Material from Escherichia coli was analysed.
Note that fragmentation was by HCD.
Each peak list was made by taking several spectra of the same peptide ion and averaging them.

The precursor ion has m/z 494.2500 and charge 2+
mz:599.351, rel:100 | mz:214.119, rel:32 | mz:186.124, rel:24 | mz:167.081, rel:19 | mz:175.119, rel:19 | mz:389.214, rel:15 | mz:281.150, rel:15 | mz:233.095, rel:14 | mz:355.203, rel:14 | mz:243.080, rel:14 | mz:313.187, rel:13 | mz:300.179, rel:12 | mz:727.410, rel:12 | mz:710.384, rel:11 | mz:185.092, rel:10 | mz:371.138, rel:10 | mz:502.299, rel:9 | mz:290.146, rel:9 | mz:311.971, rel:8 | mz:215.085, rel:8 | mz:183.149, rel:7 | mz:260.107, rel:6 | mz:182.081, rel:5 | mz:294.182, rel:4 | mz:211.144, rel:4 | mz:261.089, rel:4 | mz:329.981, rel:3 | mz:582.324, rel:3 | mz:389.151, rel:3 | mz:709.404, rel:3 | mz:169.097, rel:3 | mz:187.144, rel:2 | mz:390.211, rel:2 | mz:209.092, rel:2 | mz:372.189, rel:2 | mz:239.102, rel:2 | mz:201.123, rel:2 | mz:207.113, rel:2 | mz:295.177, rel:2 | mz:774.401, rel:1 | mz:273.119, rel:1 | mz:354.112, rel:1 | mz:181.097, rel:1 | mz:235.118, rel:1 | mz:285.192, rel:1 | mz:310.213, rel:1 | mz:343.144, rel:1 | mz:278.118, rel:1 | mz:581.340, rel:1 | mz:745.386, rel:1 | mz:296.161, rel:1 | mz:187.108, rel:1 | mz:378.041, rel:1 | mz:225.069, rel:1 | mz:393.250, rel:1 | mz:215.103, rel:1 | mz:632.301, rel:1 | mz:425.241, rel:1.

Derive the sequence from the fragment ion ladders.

The precursor's neutral mass is 986.485 Da, given m/z 494.2500 and charge 2+.

With water plus a proton (19.018) as the starting point, the y ladder from the C-terminus reads:
y1 175.119: +156.101 = R
y2 290.146: +115.027 = D
y3 389.214: +99.068 = V
y4 502.299: +113.085 = L/I
y5 599.351: +97.052 = P
y6 727.410: +128.059 = Q
The gap from the last y ion to the whole peptide (MH+) is 260.08, which corresponds to a gap that could be E + M

b ladder as read from the N-terminus, with a proton (1.007) as the base:
b2 261.089: +260.082 = a gap that could be E + M
b3 389.151: +128.062 = Q

These steps get as far as (260.082 Da)QPLVDR, leaving the gaps open. L is written for L/I.

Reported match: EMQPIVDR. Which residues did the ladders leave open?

EM accounts for the 260.082 gap (calc. 260.083).
The whole peptide comes to 986.486 Da, against 986.485 measured.

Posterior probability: 0.99
Matched peaks: y(1) at 175.119; PI-CO internal at 183.149; VD-CO internal at 187.108; PI internal at 211.144; VD internal at 215.103; a(2) at 233.095; b(2)-H2O at 243.080; MQ internal at 260.107; b(2) at 261.089; y(2)-NH3 at 273.119; y(2) at 290.146; y(5) 2+ at 300.179; PIV internal at 310.213; y(6)-H2O 2+ at 355.203; b(3)-H2O at 371.138; y(3)-NH3 at 372.189; b(3) at 389.151; y(3) at 389.214; y(3) 13C at 390.211; PIVD internal at 425.241; y(4) at 502.299; y(5)-H2O at 581.340; y(5)-NH3 at 582.324; y(5) at 599.351; y(6)-H2O at 709.404; y(6)-NH3 at 710.384; y(6) at 727.410